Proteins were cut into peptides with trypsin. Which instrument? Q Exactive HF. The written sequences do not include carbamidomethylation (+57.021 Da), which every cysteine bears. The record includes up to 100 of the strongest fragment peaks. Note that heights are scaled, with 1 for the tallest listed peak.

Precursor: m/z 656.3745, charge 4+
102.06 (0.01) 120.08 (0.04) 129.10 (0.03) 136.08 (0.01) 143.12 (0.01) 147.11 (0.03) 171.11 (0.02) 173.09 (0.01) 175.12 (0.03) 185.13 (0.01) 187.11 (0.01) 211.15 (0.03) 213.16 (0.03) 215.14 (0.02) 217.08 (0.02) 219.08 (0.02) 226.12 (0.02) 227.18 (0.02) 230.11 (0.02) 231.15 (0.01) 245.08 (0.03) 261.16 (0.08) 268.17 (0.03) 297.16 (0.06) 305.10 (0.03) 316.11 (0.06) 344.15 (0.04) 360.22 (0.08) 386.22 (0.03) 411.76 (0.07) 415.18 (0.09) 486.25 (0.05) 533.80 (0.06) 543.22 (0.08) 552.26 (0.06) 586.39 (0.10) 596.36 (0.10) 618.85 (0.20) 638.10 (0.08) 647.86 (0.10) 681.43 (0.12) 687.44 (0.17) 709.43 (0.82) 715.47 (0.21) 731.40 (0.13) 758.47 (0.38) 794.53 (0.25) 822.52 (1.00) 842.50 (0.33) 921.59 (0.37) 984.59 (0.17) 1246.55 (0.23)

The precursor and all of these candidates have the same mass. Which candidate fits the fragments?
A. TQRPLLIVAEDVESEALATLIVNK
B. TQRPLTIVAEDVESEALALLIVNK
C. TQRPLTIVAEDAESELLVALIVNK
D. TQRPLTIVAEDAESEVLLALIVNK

Answer: A
The b and y ion matches total 14 for A, 7 for B, 7 for C and 7 for D.

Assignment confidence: secure, 99%
Peak identities: immonium E (102.06), y1-18 (129.10), int VA-28 (143.12), y1 (147.11), int VA (171.11), int AT (173.09), int AL (185.13), int PL (211.15), int IV (213.16), int TL (215.14), int ES (217.08), int LL (227.18), b2 (230.11), int ED (245.08), y2 (261.16), int AED (316.11), int EDV (344.15), y3 (360.22), b3 (386.22), b7(2+) (411.76), int VAED (415.18), y5 (586.39), b5 (596.36), b11(2+) (618.85), y6 (687.44), b6 (709.43), y7 (758.47), a7 (794.53), b7 (822.52), b8 (921.59)